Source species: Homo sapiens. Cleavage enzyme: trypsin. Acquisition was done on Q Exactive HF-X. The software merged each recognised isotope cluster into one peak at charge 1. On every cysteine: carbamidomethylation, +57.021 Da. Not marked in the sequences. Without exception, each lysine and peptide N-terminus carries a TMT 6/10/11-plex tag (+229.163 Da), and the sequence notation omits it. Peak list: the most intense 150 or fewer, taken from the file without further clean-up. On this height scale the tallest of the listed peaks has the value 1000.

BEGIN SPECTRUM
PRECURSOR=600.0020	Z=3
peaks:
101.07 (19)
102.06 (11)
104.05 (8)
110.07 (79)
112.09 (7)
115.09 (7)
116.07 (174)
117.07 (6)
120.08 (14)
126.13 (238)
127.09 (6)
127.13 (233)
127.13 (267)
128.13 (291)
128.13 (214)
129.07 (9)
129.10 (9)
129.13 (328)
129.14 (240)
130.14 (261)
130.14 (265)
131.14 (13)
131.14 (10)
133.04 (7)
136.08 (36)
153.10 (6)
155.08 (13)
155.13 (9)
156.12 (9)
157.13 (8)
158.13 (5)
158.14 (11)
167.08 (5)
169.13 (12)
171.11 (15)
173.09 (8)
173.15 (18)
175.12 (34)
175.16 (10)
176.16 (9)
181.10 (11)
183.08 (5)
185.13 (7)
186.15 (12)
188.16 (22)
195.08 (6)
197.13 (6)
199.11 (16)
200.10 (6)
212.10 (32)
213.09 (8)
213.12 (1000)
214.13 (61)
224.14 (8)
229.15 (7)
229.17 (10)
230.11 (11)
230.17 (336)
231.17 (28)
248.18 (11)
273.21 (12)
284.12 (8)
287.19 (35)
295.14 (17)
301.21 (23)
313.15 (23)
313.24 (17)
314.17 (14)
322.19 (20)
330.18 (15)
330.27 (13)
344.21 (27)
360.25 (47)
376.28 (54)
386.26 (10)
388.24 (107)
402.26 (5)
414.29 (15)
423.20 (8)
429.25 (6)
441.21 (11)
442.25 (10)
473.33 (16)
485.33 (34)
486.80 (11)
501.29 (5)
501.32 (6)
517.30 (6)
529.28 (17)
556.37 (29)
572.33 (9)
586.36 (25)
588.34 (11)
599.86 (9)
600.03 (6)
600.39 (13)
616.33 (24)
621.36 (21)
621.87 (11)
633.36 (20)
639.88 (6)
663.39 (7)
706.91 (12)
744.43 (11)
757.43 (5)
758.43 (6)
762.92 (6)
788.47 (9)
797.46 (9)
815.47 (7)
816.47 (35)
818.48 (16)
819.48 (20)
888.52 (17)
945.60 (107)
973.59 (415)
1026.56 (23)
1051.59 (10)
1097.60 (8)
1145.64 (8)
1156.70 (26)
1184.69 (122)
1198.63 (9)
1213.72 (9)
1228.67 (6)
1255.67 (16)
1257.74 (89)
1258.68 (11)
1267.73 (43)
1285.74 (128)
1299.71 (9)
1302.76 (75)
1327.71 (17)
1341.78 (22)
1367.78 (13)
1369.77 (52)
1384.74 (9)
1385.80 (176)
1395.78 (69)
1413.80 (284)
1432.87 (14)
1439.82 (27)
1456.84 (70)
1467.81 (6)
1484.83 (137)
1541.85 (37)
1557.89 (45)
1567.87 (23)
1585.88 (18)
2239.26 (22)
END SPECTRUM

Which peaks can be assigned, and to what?
y1 at 116.07; y2 at 213.12; y3 at 314.17; b1 at 287.19; b2 at 388.24; b4 at 616.33; b5 at 973.59; b7 at 1184.69; b8 at 1285.74; b9 at 1413.80; b10 at 1484.83; b11 at 1585.88; b8-18 at 1267.73; b9-18 at 1395.78; b10-17 at 1467.81; b11-18 at 1567.87; a2 at 360.25; a4 at 588.34; a5 at 945.60; a7 at 1156.70; a8 at 1257.74; a9 at 1385.80; a10 at 1456.84; a11 at 1557.89; internal-AT-18 at 155.08; internal-TP-28 at 171.11; internal-AT at 173.09; internal-TP-18 at 181.10; internal-TP at 199.11; internal-QA at 200.10; internal-PN at 212.10; internal-TQ at 230.11; internal-PNT-18 at 295.14; internal-PNT at 313.15; internal-PNTQ at 441.21; internal-PMK at 586.36; internal-PMKPN at 797.46; Q immonium at 101.07; M immonium at 104.05; cleaved tag at 230.17; reporter at 126.13; reporter at 127.13; reporter at 127.13; reporter at 128.13; reporter at 128.13; reporter at 129.13; reporter at 129.14; reporter at 130.14; reporter at 130.14; reporter at 131.14; reporter at 131.14; y1 13C at 117.07; y2 13C at 214.13; cleaved tag 13C at 231.17

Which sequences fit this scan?
GTPMKPNTQATPP, 99%

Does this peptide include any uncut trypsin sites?
Zero.

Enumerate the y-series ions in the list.
y1, y2 and y3.

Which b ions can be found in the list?
b1, b2, b4, b5, b7, b8, b9, b10 and b11.